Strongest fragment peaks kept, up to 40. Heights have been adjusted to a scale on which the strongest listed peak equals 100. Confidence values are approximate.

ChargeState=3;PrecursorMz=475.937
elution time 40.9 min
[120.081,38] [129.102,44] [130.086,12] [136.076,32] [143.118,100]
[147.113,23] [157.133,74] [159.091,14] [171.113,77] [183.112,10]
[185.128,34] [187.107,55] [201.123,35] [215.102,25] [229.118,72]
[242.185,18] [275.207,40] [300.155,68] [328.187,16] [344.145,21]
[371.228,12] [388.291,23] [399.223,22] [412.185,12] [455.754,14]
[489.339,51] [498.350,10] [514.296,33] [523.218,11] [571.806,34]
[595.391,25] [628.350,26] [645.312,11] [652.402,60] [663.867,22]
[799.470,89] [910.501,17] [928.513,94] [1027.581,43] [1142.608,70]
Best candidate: VALDVEFYTLKK
Chance of being right: 0.99
Runners-up: none in contention
Formula: C68H108N14O19
Theoretical neutral mass: 1424.7915 Da
Measured neutral mass: 1424.789 Da
Fragment assignments: 143.118 = a2; 928.513 = y7; 799.470 = y6; 171.113 = b2; 157.133 = int. AL-CO; 229.118 = int. LD; 1142.608 = y9; 300.155 = int. ALD; 652.402 = y5; 187.107 = int. DV-CO; 489.339 = y4; 129.102 = y1-H2O; 1027.581 = y8; 275.207 = y2; 120.081 = imm. F; 201.123 = int. LD-CO; 571.806 = y9++; 185.128 = int. AL; 514.296 = y8++; 136.076 = imm. Y; 628.350 = y10++; 215.102 = int. DV; 147.113 = y1; 388.291 = y3; 399.223 = b4; 663.867 = y11++; 344.145 = int. DVE; 242.185 = int. LK; 910.501 = y7-H2O; 328.187 = int. LDV; 455.754 = y7-H2O++; 412.185 = int. FYT; 371.228 = a4; 130.086 = y1-NH3

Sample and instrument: Sample conditions: run type: standard. Frag. method: HCD. The sample consists of synthetic peptides.